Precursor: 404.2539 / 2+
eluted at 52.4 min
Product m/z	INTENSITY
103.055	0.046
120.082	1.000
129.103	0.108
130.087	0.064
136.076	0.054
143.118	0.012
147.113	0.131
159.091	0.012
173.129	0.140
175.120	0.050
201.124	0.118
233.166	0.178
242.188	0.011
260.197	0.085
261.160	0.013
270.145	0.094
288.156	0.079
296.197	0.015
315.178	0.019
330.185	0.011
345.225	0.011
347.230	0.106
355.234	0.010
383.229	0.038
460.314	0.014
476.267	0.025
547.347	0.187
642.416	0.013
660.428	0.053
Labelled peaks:
mz,ion
147.113,y1 +K
260.197,y2 +L
347.230,y3 +S
460.314,y4 +L
547.347,y5 +S
660.428,y6 +L
261.160,b2 +FL
129.103,y1-H2O
130.087,y1-NH3
242.188,y2-H2O
642.416,y6-H2O
330.185,b3-H2O
233.166,a2
173.129,internal-LS-CO
201.124,internal-LS
270.145,internal-SLS-H2O
288.156,internal-SLS
120.082,immonium F
Matches: {"FLSLSLK": "99%"}
Modified residues: none | Bond coverage: 6 of 6 | From protein: Galactokinase (HMPREF9195_01691, A0AA87NRA7) | Stretches of unproven order: none

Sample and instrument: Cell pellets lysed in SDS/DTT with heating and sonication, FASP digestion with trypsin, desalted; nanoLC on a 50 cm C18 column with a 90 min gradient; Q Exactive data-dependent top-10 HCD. Sample details: organism: Treponema sp. T19; material: cell pellet. The proteins were cleaved with trypsin. Instrument of acquisition: Q Exactive.